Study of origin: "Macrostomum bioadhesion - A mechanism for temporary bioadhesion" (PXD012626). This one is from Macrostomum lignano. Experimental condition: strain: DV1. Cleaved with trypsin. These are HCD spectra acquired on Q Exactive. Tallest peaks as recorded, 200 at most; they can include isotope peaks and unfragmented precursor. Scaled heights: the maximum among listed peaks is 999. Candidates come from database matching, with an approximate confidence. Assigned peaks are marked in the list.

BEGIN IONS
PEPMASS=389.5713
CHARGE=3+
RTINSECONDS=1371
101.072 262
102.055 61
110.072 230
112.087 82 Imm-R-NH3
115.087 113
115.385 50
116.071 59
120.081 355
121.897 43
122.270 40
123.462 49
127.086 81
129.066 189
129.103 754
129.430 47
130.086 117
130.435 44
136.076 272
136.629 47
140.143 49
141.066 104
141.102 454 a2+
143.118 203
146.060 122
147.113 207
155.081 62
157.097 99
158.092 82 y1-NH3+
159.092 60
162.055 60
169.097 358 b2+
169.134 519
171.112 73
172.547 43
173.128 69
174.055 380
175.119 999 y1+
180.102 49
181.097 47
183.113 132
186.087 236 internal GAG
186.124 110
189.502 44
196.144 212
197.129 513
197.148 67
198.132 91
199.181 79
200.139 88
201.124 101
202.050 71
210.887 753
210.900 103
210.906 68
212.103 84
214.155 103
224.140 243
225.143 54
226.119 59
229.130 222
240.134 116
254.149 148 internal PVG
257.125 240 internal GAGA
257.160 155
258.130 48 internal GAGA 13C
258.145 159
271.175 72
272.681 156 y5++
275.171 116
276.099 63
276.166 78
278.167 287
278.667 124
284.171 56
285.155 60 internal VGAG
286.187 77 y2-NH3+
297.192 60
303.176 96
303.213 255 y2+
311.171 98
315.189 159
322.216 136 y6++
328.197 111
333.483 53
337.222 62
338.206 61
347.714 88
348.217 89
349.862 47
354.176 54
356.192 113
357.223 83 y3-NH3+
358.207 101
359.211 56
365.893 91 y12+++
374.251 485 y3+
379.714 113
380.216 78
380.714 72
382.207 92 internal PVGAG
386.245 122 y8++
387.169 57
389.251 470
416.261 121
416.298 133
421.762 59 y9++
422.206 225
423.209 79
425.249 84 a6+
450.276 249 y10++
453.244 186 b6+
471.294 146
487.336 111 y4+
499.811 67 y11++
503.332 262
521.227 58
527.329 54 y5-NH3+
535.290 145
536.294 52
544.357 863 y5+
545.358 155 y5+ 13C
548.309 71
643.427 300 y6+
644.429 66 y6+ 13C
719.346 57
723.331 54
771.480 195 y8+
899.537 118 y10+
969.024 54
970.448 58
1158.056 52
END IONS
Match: APVGAGAVGIAKR (prob. 0.99)
Modifications: none
Molecular formula: C51H91N17O14
Calculated mass: 1165.6931 Da
Precursor error: -0.9 ppm
Explained intensity: 34%
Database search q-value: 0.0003
Observed mass: 1165.692 Da